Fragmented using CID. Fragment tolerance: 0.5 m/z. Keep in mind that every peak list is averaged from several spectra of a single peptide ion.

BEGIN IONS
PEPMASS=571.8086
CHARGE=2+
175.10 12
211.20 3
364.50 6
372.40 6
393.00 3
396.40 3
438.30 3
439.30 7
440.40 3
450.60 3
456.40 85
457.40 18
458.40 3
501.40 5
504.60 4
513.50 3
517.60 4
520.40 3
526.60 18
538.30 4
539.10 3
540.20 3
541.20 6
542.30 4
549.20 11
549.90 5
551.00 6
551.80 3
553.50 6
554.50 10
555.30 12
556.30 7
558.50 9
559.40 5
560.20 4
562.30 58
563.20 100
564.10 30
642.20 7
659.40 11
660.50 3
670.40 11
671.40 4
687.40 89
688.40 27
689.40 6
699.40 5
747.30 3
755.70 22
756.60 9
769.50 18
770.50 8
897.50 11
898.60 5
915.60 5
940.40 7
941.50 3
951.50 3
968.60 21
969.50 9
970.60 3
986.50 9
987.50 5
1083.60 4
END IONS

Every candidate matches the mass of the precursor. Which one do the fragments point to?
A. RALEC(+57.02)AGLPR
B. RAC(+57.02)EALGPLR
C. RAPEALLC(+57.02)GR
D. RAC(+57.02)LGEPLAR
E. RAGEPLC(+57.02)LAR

Answer D: RAC(+57.02)LGEPLAR. Matched ions (b and y): 6 for A, 8 for B, 7 for C, 13 for D and 7 for E.

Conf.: secure
Peaks accounted for: 175.10 (y1+), 211.20 (b2-NH3+), 438.30 (y4-H2O+), 439.30 (y4-NH3+), 440.40 (y4-NH3+ isotope), 456.40 (y4+), 457.40 (y4+ isotope), 501.40 (b4+), 540.20 (b5-H2O+), 558.50 (b5+), 563.20 (p-H2O++), 659.40 (a6+), 670.40 (b6-NH3+), 671.40 (b6-NH3+ isotope), 687.40 (b6+), 688.40 (b6+ isotope), 755.70 (y7+), 756.60 (y7+ isotope), 897.50 (b8+), 915.60 (y8+), 951.50 (b9-NH3+), 968.60 (b9+), 969.50 (b9+ isotope), 986.50 (y9+), 987.50 (y9+ isotope)